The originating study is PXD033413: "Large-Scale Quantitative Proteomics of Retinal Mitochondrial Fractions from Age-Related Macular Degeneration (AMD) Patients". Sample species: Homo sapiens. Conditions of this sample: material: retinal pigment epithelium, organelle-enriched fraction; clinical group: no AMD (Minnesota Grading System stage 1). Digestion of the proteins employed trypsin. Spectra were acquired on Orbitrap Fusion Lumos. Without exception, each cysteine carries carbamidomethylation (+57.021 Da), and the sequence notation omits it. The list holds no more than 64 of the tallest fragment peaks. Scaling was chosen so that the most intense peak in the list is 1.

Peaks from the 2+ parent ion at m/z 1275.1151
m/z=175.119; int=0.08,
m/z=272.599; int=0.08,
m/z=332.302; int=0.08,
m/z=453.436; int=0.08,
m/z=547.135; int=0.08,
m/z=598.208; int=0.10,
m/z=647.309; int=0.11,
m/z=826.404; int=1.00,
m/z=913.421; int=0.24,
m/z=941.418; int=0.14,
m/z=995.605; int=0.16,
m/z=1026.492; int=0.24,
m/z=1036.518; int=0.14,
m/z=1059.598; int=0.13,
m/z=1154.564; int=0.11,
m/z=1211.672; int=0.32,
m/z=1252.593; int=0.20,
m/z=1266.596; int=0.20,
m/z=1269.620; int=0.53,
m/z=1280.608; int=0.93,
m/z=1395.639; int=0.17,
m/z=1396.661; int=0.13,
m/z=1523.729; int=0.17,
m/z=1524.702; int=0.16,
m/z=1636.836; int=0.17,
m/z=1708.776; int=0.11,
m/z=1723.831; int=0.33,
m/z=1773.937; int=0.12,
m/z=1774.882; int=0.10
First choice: FGSADNIAHLKDPLEDGPPEEAAR
Conf.: 90%
Alternatives: none close
Molecular formula: C110H169N31O39; Calculated mass: 2548.2194 Da; Mass error: -1.5 ppm; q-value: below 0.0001; Protein's organism: Homo sapiens; Neutral mass: 2548.216 Da; Order not fixed by the main ion series: F1-D5, N6-H9, P13-E15, G17-A23
Ion assignments: 175.119 is y1 +R; 826.404 is y8; 941.418 is y9 +D; 1280.608 is y12 +PLE; 1395.639 is y13 +D; 1523.729 is y14 +K; 1636.836 is y15 +L; 1036.518 is y19++; 913.421 is b9; 1026.492 is b10 +L; 1269.620 is b12 +KD; 1723.831 is b16; 1252.593 is b12-NH3; 1266.596 is parent-NH3++